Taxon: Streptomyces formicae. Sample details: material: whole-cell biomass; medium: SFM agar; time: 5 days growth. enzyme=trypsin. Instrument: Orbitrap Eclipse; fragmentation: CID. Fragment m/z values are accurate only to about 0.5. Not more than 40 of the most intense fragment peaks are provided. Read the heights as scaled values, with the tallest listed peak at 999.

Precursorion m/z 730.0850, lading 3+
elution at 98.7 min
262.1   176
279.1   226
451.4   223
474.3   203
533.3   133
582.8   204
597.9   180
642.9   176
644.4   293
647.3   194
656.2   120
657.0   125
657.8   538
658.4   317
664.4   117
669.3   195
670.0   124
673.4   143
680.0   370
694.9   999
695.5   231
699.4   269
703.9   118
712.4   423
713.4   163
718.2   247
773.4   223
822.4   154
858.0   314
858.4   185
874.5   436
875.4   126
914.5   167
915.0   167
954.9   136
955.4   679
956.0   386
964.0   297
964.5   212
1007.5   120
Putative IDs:
- (+304.21)-VLDIEPETTLDIALVSR (0.90)
Modified residues: a TMTpro tag on the N-terminus
Chemical formula: C91[13C]7H167N21[15N]2O32
Calculated monoisotopic mass: 2187.2323 Da
Precursor mass error: +0.4 ppm
Matched intensity: 35%
Backbone bonds with an ion: 8 of 16
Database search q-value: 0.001
Source protein: Putative transcriptional regulator, LysR family (KY5_0978, A0A291Q3C5)
Protein positions: 257-273
Organism: Streptomyces formicae
Order taken from the database: V1-E5, P6-L10
Identified fragments: 262.1 = y2; 474.3 = y4; 642.9 = b9-18(2+); 657.8 = y12(2+); 658.4 = y6; 699.4 = b10-18(2+); 773.4 = y7; 822.4 = b12(2+); 858.0 = b13(2+); 874.5 = b5; 875.4 = b5+i; 914.5 = b14(2+); 964.0 = b15(2+); 1007.5 = b16(2+)